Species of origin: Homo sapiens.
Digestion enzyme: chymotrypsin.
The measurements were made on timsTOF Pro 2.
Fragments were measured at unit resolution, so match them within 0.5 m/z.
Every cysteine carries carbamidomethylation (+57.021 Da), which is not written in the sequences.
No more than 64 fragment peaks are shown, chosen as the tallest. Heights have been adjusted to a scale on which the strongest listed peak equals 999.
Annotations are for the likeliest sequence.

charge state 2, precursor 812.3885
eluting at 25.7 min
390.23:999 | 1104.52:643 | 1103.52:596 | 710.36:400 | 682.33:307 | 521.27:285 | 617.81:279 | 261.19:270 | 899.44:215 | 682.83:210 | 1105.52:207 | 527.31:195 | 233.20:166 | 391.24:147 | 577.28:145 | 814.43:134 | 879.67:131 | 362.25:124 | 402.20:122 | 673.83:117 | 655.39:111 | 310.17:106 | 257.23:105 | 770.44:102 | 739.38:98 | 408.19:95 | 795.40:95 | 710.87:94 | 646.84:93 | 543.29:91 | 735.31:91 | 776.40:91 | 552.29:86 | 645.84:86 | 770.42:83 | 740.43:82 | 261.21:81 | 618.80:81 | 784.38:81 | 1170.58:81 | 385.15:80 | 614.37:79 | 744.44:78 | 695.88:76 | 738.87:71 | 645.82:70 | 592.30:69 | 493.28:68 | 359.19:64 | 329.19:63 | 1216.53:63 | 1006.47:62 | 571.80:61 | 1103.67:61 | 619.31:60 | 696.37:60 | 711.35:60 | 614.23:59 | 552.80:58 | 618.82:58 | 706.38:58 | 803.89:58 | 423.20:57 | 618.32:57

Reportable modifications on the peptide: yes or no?
No modification to report.

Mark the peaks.
577.28,y4
776.40,y6 +AK
1006.47,y8 +TE
1103.52,y9 +P
552.29,y9(2+)
617.81,y10(2+) +M
682.33,y11(2+) +E
738.87,y12(2+) +I
261.19,b2 +FI
390.23,b3 +E
521.27,b4 +M
618.32,b5 +P
645.84,b11(2+)
710.36,b12(2+) +E
1216.53,y10-H2O
233.20,a2
362.25,a3
493.28,a4
391.24,b3+i

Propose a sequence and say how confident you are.
FIEMPTEAKKDEW 99%